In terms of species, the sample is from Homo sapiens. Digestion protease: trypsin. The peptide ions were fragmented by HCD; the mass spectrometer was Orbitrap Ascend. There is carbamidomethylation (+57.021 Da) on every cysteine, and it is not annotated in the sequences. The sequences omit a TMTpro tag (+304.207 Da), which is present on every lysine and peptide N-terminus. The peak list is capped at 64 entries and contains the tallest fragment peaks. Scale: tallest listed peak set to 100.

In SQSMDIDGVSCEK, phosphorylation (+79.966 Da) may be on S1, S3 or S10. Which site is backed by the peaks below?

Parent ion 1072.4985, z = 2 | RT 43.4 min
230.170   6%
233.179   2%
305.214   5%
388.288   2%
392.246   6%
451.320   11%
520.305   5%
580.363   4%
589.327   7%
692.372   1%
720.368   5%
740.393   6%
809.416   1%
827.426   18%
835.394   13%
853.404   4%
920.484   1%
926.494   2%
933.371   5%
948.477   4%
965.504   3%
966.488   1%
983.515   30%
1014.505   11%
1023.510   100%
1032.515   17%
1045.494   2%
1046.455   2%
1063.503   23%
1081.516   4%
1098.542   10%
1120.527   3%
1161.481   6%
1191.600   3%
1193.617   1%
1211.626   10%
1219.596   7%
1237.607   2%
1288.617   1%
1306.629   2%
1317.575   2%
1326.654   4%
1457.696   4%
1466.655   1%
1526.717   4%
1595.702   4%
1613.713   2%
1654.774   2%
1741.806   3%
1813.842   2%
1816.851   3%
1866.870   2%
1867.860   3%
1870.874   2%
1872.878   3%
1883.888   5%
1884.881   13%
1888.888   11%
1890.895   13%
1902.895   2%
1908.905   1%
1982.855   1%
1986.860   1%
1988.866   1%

b1 at 392.246 and b2 at 520.305: consistent with S3, not with S1. A fit to y4 at 827.426, y6 at 983.515 and y7 at 1098.542 is obtained with S3 and not with S10. Modification site S3, peptide SQS[Phospho]MDIDGVSCEK.

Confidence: 99%
Annotated peaks: 1023.51 prec-H3PO4++ | 983.52 y6 | 1063.50 prec-H2O++ | 827.43 y4 | 835.39 b5-H3PO4 | 451.32 y1 | 1098.54 y7 | 1211.63 y8 | 589.33 b3-H3PO4 | 1219.60 b9-H3PO4 | 1161.48 b7 | 740.39 y3 | 392.25 b1 | 933.37 b5 | 305.21 cleaved tag | 720.37 b4-H3PO4 | 520.31 b2 | 948.48 b6-H3PO4 | 1457.70 y10 | 1081.52 y7-NH3 | 1326.65 y9 | 1595.70 b12-H3PO4 | 580.36 y2 | 1526.72 y11-H3PO4 | 1120.53 b8-H3PO4 | 965.50 y6-H2O | 1046.46 b6 | 1317.58 b9 | 926.49 y5 | 1306.63 b10-H3PO4 | 1654.77 y12-H3PO4 | 1193.62 y8-H2O | 809.42 y4-H2O | 966.49 y6-NH3 | 1466.66 b11-H3PO4